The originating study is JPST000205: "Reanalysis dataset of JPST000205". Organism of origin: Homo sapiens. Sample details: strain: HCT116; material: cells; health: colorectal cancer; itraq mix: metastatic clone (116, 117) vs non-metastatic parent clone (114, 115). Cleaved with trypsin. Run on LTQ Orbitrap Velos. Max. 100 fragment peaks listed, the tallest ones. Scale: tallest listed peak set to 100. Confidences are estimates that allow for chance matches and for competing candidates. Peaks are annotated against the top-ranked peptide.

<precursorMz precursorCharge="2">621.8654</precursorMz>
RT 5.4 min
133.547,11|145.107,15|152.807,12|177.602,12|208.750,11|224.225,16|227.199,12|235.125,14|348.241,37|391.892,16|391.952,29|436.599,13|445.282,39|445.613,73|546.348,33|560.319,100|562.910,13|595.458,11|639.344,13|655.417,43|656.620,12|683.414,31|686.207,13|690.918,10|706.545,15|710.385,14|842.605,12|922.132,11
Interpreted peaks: y2 (348.241); b2 (546.348); y4 (560.319); a3 (655.417); b3 (683.414)
Top hit: [iTRAQ4plex]-EK[iTRAQ4plex]HPDGK[iTRAQ4plex]
Estimated confidence: favoured
Precursor neutral mass: 1241.716 Da